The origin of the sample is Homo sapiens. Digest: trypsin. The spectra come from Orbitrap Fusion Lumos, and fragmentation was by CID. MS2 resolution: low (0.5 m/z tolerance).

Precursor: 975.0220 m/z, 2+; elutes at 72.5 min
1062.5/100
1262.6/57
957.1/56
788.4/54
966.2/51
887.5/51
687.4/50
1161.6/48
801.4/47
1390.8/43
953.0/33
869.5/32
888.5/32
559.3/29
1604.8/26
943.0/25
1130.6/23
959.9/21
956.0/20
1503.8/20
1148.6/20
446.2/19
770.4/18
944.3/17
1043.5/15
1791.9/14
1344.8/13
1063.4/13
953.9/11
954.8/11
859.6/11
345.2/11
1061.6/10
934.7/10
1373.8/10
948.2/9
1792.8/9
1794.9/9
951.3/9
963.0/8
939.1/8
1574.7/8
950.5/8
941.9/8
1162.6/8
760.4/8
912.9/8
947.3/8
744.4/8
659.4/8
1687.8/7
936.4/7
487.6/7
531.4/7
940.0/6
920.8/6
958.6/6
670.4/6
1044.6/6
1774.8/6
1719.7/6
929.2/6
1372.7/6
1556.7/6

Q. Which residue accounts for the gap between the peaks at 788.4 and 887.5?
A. The distance between the peaks is 99.1, which fits the residue mass of valine (V), 99.1.

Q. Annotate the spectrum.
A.
801.4	y7
1062.5	y10 +SSS
1161.6	y11 +V
1262.6	y12 +T
1390.8	y13 +Q
1503.8	y14 +L
1604.8	y15 +T
345.2	b1 +(+229.16)-D
446.2	b2 +T
559.3	b3 +L
687.4	b4 +Q
788.4	b5 +T
887.5	b6 +V
1061.6	b8 +SS
1148.6	b9 +S
1344.8	b11 +PV
1574.7	b13 +TE
1687.8	b14 +I
1774.8	b15 +S
958.6	y9-NH3
1372.7	y13-H2O
1373.8	y13-NH3
670.4	b4-NH3
770.4	b5-H2O
869.5	b6-H2O
1043.5	b8-H2O
1130.6	b9-H2O
1556.7	b13-H2O
531.4	a3
659.4	a4
760.4	a5
859.6	a6
966.2	prec-H2O^2+
1063.4	y10 iso1
1162.6	y11 iso1

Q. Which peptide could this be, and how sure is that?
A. (+229.16)-DTLQTVSSSPVTEISR
P(correct): 99%

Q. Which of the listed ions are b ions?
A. b1, b2, b3, b4, b5, b6, b8, b9, b11, b13, b14 and b15.